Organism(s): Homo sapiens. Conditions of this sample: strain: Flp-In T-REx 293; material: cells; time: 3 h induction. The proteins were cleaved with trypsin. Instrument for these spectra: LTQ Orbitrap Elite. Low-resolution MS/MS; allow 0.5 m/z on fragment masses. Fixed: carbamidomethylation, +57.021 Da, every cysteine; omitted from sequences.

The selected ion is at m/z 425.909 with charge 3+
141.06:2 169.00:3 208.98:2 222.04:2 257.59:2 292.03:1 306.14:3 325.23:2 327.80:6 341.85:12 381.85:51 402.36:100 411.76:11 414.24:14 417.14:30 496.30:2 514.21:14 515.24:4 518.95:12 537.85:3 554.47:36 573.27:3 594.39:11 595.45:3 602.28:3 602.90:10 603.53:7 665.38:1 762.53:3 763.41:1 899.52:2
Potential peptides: {"APAHHPAAISTAK[Label:2H(4)]": "99%"}
PTMs: a SILAC label on K13; Intensity explained: 75%; From protein: RRP12-like protein (RRP12, Q5JTH9); Taxon: Homo sapiens; Observed mass: 1274.705 Da
Explained peaks:
  594.39 y_6
  665.38 y_7 +A
  762.53 y_8 +P
  381.85 y_8(2+)
  899.52 y_9 +H
  554.47 y_11(2+) +AH
  602.90 y_12(2+) +P
  402.36 y_12(3+)
  169.00 b_2 +AP
  514.21 b_5 +AHH
  257.59 b_5(2+)
  341.85 b_7(2+) +PA
  518.95 y_10(2+) or b_11-18(2+)
  515.24 b_5 13C
  595.45 y_6 13C
  763.41 y_8 13C